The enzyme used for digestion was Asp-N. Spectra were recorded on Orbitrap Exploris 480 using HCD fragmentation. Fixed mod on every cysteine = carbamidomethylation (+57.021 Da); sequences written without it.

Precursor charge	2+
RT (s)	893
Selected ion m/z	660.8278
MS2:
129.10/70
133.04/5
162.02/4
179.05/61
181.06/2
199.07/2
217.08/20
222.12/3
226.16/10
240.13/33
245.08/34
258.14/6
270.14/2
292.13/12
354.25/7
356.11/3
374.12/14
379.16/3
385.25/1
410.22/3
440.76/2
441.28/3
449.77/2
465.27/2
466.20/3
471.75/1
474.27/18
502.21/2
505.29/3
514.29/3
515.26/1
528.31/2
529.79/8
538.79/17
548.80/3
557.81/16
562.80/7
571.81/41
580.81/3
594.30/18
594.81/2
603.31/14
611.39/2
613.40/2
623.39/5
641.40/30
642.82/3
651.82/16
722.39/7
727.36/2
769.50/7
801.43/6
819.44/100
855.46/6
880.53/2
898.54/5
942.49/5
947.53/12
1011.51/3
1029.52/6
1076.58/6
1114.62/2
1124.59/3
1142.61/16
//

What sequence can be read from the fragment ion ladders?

The precursor sits at m/z 660.8278 with charge 2+, so the neutral mass is 1319.641 Da.

Stepping through the y ions from the C-terminus, beginning from water plus a proton (19.018):
y1 179.05: +160.03 = C(+57.02)
y2 292.13: +113.08 = L/I
y3 379.16: +87.03 = S
y4 466.20: +87.04 = S
y5 594.30: +128.10 = K
y6 722.39: +128.09 = K
y7 819.44: +97.05 = P
y8 947.53: +128.09 = K
y9 1076.58: +129.05 = E
Delta mass, final y ion to intact peptide (MH+): 244.07 = a mass that would fit D + E, or M(+15.99) + P

Stepping through the b ions from the N-terminus, beginning from a proton (1.007):
b2 245.08: +244.07 = a mass that would fit D + E, or M(+15.99) + P
b3 374.12: +129.04 = E
b4 502.21: +128.09 = K
b6 727.36: +225.15 = a mass that would fit K + P
b7 855.46: +128.10 = K
b8 942.49: +87.03 = S
b9 1029.52: +87.03 = S
b10 1142.61: +113.09 = L/I
What is left from the last b ion to MH+ less water: 160.03 = C(+57.02)

The steps fix <244.07>EKPKKSSLC, where a mass stands for residues that they leave open. L is written for L/I.

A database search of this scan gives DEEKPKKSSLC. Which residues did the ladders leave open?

Gap 244.07 -> DE (244.070)
The whole peptide comes to 1319.639 Da, against 1319.641 measured.

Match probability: 99%
Fragment annotation: [(133.04, "imm. C(cam)"), (179.05, "y1"), (217.08, "a2"), (226.16, "int KP"), (240.13, "int EK-H2O"), (245.08, "b2"), (258.14, "int EK"), (292.13, "y2"), (354.25, "int KPK"), (356.11, "b3-H2O"), (374.12, "b3"), (379.16, "y3"), (410.22, "y7(2+)"), (441.28, "int PKKS"), (465.27, "y8-H2O(2+)"), (466.20, "y4"), (471.75, "b8(2+)"), (474.27, "y8(2+)"), (502.21, "b4"), (515.26, "b9(2+)"), (528.31, "int PKKSS"), (529.79, "y9-H2O(2+)"), (538.79, "y9(2+)"), (562.80, "b10-H2O(2+)"), (571.81, "b10(2+)"), (594.30, "y5"), (603.31, "y10(2+)"), (641.40, "int PKKSSL"), (651.82, "precursor-H2O(2+)"), (722.39, "y6"), (727.36, "b6"), (801.43, "y7-H2O"), (819.44, "y7"), (855.46, "b7"), (942.49, "b8"), (947.53, "y8"), (1011.51, "b9-H2O"), (1029.52, "b9"), (1076.58, "y9"), (1114.62, "a10"), (1124.59, "b10-H2O"), (1142.61, "b10")]